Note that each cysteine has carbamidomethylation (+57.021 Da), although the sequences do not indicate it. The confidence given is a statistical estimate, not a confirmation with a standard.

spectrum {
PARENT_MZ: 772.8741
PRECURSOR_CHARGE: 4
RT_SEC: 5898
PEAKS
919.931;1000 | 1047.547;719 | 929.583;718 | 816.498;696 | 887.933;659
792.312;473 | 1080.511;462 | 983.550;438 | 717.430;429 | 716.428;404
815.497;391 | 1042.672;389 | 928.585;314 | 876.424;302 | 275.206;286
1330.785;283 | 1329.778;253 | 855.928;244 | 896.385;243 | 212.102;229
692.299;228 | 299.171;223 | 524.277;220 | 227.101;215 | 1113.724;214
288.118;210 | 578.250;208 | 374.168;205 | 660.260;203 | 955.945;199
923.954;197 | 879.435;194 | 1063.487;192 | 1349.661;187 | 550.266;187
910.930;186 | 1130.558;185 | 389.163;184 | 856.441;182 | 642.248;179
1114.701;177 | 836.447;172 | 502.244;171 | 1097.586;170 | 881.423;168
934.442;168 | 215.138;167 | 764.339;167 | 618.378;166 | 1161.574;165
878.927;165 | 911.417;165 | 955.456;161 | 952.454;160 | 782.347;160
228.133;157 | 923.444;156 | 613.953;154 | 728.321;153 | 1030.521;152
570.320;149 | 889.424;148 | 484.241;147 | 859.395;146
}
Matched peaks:
275.206 → y2
618.378 → y5
836.447 → y7
1047.547 → y9
524.277 → y9²⁺
1161.574 → y10
1349.661 → y12
919.931 → y17²⁺
955.456 → y18²⁺
299.171 → b3
876.424 → b8
1080.511 → b10
983.550 → y9-CH4SO
1030.521 → y9-NH3
1097.586 → y10-CH4SO
887.933 → y17-CH4SO²⁺
910.930 → y17-H2O²⁺
911.417 → y17-NH3²⁺
923.444 → y18-CH4SO²⁺
859.395 → b8-NH3
1063.487 → b10-NH3
228.133 → GVA internal
374.168 → PEF internal
660.260 → PNAM[Oxidation]ET internal
Peptide call: AINPEFGFFGVAPGTSM[Oxidation]STNPNAM[Oxidation]ETIKK, probability 90%
Intensity explained: 41% | Cleavages seen: 11 of 28 | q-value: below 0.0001 | From protein: phosphoenolpyruvate carboxykinase (GTP) (MEDL_62346, A0A8S3VAP4) | Taxon: Mytilus edulis

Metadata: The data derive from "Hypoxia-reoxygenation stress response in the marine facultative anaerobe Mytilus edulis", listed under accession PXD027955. Species: Mytilus edulis. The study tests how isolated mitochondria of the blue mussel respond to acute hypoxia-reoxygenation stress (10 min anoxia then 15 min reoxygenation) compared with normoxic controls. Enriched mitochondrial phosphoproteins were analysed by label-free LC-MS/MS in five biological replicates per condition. Conditions of this sample: material: digestive gland mitochondria; extract: phosphoprotein enrichment; treatment: normoxic control. Digested with trypsin. Spectrometer: Q Exactive.